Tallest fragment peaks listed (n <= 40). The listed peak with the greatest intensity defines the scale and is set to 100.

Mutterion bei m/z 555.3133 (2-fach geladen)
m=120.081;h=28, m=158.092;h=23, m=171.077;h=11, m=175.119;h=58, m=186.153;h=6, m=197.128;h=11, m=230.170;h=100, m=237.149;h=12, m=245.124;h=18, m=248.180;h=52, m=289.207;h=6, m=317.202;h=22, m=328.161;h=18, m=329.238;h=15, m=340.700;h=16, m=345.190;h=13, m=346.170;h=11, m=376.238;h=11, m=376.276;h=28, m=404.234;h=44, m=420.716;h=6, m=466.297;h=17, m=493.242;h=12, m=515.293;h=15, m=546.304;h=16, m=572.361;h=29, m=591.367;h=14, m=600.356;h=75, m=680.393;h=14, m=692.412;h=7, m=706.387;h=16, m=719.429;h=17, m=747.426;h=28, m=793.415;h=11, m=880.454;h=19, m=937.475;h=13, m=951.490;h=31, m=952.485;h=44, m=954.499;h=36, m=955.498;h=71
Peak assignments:
- 175.119: y1 +R
- 706.387: y6
- 793.415: y7 +S
- 317.202: b1 +[TMT6plex]-S
- 404.234: b2 +S
- 600.356: b4 +PV
- 747.426: b5 +F
- 158.092: y1-NH3
- 245.124: y2-NH3
- 345.190: y3-H2O
- 346.170: y3-NH3
- 493.242: y4-NH3
- 289.207: a1
- 376.238: a2
- 572.361: a4
- 719.429: a5
- 546.304: precursor-H2O++
- 120.081: Imm-F
- 230.170: intact tag
Suggested sequence: [TMT6plex]-SSPVFTSR 0.99
Formula: C46[13C]4H81N12[15N]O15
Backbone bonds with an ion: 5 of 7
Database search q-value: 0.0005
Organism: Homo sapiens
Measured neutral mass: 1108.612 Da
Peptide ends: one end was not made by the enzyme
Residues the ladder does not order: P3-V4, T6-S7

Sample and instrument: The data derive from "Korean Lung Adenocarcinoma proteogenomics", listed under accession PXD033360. The biological source of the sample is Homo sapiens. Recorded for this sample: material: lung tissue; clinical group: never-smoker lung adenocarcinoma without EGFR or ALK alteration; extract: tryptic peptides, high-pH reversed-phase fraction, global proteome; fraction: 22. Proteins were digested with trypsin. Recorded with HCD fragmentation (instrument: Q Exactive).